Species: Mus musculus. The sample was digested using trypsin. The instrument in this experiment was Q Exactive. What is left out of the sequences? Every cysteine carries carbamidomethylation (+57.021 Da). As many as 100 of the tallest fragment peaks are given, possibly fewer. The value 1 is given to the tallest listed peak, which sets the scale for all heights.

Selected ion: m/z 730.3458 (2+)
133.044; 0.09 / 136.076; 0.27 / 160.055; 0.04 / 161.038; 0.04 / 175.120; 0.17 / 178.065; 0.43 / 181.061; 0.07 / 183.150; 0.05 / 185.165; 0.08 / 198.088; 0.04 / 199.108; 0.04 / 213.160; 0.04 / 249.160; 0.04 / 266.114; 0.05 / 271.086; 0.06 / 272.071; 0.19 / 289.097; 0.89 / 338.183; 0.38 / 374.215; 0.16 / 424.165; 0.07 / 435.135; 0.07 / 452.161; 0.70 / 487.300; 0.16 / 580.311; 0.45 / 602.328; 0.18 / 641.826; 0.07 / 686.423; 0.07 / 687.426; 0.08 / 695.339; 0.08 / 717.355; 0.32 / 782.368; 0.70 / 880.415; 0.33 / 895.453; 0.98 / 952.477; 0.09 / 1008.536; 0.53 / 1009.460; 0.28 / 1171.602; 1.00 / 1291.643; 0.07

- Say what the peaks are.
  y9 at 1171.60, y7 at 895.45, b2 at 289.10, b3 at 452.16, y6 at 782.37, y8 at 1008.54, y4 at 580.31, y2 at 338.18, Y immonium at 136.08, b2-NH3 at 272.07, y1 at 175.12, a1 at 133.04, y5 at 695.34, a3 at 424.17, y10-NH3^2 at 641.83, b3-NH3 at 435.14, b2-H2O at 271.09

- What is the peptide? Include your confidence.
  - CQYILSDLEYR (near certain, 99%)

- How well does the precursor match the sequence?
  The mass error is -2.9 ppm, as the calculated m/z is 730.3479.

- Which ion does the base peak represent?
  The ion y9 accounts for m/z 1171.602: the last 9 residues (YILSDLEYR), charge 1+.

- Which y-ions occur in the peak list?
  y1, y2, y4, y5, y6, y7, y8 and y9.